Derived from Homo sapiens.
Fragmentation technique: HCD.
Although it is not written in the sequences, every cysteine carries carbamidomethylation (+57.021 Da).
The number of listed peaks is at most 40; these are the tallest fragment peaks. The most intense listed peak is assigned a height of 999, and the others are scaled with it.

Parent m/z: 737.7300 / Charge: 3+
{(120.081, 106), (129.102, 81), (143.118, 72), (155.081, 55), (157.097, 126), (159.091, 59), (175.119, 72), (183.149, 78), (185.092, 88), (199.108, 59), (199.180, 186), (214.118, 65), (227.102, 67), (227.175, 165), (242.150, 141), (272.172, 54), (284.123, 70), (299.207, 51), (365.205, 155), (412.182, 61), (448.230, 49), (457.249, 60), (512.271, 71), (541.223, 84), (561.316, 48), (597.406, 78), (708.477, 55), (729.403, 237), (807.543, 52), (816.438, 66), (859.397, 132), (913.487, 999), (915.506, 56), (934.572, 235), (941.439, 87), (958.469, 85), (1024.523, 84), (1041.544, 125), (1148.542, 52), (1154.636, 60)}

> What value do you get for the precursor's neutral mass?
By the relation M = (m/z − 1.00728) × 3, M is 2210.168 Da.

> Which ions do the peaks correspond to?
913.487 y8; 729.403 y6; 199.180 a2; 227.175 b2; 365.205 y6^2; 242.150 LQ internal; 859.397 b8; 157.097 PS-CO internal; 1041.544 y9; 185.092 PS internal; 941.439 b9-NH3; 958.469 b9; 1024.523 y9-NH3; 175.119 y1; 512.271 y9-H2O^2; 816.438 y7; 457.249 y8^2; 1154.636 y10; 159.091 imm. W; 448.230 y3; 561.316 y4

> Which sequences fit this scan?
1) LLNSNAMDVVLQPSPALSWR: probable, 90%

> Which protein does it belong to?
Lysosomal alpha-glucosidase (GAA, P10253), residues 312 to 331.